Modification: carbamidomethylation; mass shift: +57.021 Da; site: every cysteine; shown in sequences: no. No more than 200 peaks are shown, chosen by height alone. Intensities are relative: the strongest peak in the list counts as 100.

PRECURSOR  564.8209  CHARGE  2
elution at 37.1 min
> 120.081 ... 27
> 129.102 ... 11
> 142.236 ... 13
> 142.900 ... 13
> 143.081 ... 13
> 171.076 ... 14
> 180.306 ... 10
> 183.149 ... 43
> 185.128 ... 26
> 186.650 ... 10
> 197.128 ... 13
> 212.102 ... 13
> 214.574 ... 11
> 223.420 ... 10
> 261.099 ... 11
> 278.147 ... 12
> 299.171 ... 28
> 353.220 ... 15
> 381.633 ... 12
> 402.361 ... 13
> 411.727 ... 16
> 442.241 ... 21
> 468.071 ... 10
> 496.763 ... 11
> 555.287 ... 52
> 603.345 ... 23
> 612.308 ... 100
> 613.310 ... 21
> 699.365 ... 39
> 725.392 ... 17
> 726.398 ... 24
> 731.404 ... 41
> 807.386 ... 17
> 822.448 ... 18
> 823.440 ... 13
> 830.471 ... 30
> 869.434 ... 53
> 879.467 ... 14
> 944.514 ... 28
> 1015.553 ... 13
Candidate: LANVQDLTVR - 0.99
PTMs: none | Precursor mass error: -2.3 ppm | Matched intensity: 22% | Bond coverage: 5 of 9 | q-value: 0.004 | Termini: one end was not made by the enzyme | Stretches of unproven order: D6-R10
Annotation:
  185.128 b2
  299.171 b3
  603.345 y5
  731.404 y6
  830.471 y7
  944.514 y8
  1015.553 y9

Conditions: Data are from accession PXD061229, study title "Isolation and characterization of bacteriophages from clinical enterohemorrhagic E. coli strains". The sample: organism: Escherichia phage; strain: phi330; material: CsCl-purified phage particles; shiga toxin gene: stx2a present. Protease: trypsin. Instrument and fragmentation method: Orbitrap Fusion Lumos, HCD.